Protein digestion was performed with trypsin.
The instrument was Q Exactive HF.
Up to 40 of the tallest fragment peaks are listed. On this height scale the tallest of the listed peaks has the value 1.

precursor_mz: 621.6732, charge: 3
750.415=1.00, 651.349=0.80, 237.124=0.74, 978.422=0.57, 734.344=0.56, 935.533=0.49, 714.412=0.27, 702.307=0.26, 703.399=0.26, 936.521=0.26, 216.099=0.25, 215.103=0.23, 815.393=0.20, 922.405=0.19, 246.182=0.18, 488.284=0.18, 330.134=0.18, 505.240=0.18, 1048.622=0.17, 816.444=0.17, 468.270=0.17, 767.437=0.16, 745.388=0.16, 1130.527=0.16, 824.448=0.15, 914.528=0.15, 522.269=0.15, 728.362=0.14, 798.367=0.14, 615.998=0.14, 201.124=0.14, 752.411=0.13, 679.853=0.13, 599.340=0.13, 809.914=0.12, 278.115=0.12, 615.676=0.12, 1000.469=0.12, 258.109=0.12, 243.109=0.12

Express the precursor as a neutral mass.
M = (m/z − 1.00728) × 3 = 1861.998 Da.

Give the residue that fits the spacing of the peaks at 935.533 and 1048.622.
The spacing of 113.089 matches leucine or isoleucine (L/I), whose residue mass is 113.084.

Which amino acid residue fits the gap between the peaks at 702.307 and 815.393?
Delta = 113.086; match: leucine or isoleucine (L/I) (residue mass 113.084).

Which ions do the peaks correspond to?
y2 +VK (246.182), y4 +NQ (488.284), y5 +Y (651.349), y6 +V (750.415), y7 +K[Carbamidomethyl] (935.533), y7^2 (468.270), y8 +L (1048.622), y12^2 (767.437), b2 +NT (216.099), b6 (702.307), b7 +L (815.393), b12^2 (745.388), b7-NH3 (798.367), b11-NH3^2 (679.853), prec-NH3^3 (615.998), int(NQ) (243.109), int(YN) (278.115), int(VYNQ) (505.240)

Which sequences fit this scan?
NTNKEDLLK[Carbamidomethyl]VYNQVK
Estimated confidence: 0.90

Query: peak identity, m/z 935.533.
The ion at m/z 935.533 is y7, corresponding to the last 7 residues (KVYNQVK), charge 1+.

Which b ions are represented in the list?
b2, b6, b7 and b12.

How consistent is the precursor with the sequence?
With a calculated m/z of 621.6705, the error comes to +4.3 ppm.